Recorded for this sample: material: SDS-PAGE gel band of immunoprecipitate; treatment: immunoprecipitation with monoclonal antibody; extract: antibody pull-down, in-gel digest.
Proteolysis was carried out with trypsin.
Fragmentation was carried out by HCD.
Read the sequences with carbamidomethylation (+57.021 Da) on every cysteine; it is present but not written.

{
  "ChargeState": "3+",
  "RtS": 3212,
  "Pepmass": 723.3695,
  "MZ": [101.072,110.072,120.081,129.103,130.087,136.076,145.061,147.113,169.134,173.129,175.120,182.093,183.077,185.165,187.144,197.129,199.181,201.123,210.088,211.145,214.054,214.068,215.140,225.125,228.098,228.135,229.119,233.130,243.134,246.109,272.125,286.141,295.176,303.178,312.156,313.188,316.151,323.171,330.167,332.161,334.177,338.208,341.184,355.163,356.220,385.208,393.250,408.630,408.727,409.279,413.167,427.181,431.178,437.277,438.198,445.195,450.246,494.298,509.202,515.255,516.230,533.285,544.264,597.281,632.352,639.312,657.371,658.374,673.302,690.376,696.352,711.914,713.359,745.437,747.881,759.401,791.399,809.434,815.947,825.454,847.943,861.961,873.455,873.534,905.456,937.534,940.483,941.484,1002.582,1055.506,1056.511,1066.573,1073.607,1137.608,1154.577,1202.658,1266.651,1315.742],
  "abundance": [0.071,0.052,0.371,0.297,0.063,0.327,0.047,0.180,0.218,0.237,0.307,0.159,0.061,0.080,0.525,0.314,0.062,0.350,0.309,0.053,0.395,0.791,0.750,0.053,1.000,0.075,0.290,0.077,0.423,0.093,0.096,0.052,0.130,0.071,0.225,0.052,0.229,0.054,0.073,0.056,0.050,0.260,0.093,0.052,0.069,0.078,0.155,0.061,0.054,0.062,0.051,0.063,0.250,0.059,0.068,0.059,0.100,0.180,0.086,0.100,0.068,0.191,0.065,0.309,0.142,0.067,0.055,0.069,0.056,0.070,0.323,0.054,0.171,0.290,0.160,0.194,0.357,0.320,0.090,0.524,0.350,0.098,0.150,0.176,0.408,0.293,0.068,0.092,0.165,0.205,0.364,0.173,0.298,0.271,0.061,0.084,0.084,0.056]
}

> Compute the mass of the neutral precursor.
2167.087 Da = 3 × (m/z − 1.00728).

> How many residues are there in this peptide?
Peptide length = 19 residues.

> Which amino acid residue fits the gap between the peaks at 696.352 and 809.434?
Delta = 113.082; match: leucine or isoleucine (L/I) (residue mass 113.084).

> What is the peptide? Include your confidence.
GSTLDLSDLEAEKLVM(ox)FQR
Confidence: 0.99

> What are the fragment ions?
b3-H2O 228.098
y15²⁺ 905.456
imm. F 120.081
y13²⁺ 791.399
y14²⁺ 847.943
y5 696.352
y6 809.434
y4 597.281
y1 175.120
y9-CH4SO 1073.607
y7 937.534
y6-CH4SO 745.437
y9 1137.608
DLSD internal 431.178
DLS internal 316.151
TLD-H2O internal 312.156
y13-CH4SO²⁺ 759.401
y4-CH4SO 533.285
y7-CH4SO 873.534
y8 1066.573
y12²⁺ 747.881
y15-CH4SO²⁺ 873.455
y5-CH4SO 632.352
y3 450.246
b3 246.109
b4-H2O 341.184
y14-CH4SO²⁺ 815.947
y10-CH4SO 1202.658
y10 1266.651
TLD internal 330.167
y2 303.178
imm. Q 101.072
y11²⁺ 690.376
y11-CH4SO²⁺ 658.374
SDLE internal 445.195
y11-CH4SO 1315.742
b2 145.061

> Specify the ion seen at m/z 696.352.
The m/z 696.352 peak is y5, meaning the last 5 residues (VMFQR), charge 1+.

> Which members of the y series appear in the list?
y1, y2, y3, y4, y5, y6, y7, y8, y9, y10, y11, y12, y13, y14 and y15.

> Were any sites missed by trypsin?
The sequence shows 1: after K13.